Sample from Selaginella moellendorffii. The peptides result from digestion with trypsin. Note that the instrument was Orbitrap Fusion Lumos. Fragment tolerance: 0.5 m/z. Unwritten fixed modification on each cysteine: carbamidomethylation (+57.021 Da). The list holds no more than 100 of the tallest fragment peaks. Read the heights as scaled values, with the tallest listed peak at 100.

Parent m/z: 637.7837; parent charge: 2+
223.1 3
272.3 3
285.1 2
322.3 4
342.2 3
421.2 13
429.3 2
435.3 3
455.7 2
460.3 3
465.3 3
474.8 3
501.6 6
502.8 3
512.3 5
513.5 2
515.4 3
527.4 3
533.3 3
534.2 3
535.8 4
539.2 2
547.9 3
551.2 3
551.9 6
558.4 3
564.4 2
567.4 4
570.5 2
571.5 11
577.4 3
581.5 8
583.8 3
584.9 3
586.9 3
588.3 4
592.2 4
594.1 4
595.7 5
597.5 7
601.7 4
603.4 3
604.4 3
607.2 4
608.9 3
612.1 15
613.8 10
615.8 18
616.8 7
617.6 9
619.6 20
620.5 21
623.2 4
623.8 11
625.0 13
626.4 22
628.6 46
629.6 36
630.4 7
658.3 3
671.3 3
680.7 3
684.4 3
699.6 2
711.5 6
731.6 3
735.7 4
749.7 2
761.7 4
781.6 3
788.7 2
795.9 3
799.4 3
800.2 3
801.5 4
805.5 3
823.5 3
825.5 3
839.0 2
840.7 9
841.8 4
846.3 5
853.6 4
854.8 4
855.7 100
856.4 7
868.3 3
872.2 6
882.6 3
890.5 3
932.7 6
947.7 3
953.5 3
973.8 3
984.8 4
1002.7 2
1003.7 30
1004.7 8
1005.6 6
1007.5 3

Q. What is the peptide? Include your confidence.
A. DGVYEVM[Oxidation]SSSGK
How sure: 0.95
Runners-up: -

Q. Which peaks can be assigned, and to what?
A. 711.5 y7 | 840.7 y8 | 1003.7 y9 | 272.3 b3 | 435.3 b4 | 564.4 b5 | 571.5 y11-H2O 2+ | 628.6 precursor-H2O 2+ | 841.8 y8 M+1 | 1004.7 y9 M+1

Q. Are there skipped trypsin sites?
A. None were missed.

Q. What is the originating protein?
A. Prenylcysteine lyase domain-containing protein (SELMODRAFT_170018, D8RBT9), residues 281 to 292.